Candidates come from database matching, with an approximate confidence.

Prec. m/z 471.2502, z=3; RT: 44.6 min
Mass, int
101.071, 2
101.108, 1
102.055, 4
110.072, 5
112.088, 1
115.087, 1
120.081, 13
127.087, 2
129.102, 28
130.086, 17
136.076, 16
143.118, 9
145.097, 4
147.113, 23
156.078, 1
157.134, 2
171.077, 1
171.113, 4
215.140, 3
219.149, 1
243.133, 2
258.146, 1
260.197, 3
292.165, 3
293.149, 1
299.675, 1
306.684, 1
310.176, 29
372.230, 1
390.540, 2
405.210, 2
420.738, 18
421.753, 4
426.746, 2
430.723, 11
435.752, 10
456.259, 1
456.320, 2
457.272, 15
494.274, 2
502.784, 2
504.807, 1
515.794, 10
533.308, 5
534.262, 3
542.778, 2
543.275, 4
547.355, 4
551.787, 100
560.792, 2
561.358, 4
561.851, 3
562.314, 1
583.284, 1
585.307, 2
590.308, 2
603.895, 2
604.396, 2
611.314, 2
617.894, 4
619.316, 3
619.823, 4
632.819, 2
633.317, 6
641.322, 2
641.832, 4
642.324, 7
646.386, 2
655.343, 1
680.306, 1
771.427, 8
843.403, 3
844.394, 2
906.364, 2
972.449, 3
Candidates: {"LEGRRLDFDYK": "very strong"}
Theoretical neutral mass: 1410.7256 Da; Cleavages seen: 7 of 10; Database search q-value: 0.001; Residues whose order the peaks leave open: L1-E2, G3-R4, L6-D7
Ion assignments: 147.113 y1, 310.176 y2, 585.307 y9 2+, 390.540 y9 3+, 243.133 b2, 456.259 b4, 306.684 b5 2+, 420.738 b7 2+, 494.274 b8 2+, 551.787 b9 2+, 633.317 b10 2+, 129.102 y1-H2O, 130.086 y1-NH3, 292.165 y2-H2O, 293.149 y2-NH3, 641.322 y10-NH3 2+, 542.778 b9-H2O 2+, 543.275 b9-NH3 2+, 215.140 a2, 101.108 immonium K, 102.055 immonium E, 112.088 immonium R-NH3, 120.081 immonium F, 136.076 immonium Y

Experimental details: Sample organism: Mus musculus. Sample conditions: strain: C57BL/10J; extract: SDS lysate, MED FASP LysC and trypsin digest. The proteins underwent trypsin digestion. Mass spectrometer Q Exactive HF, fragmentation HCD.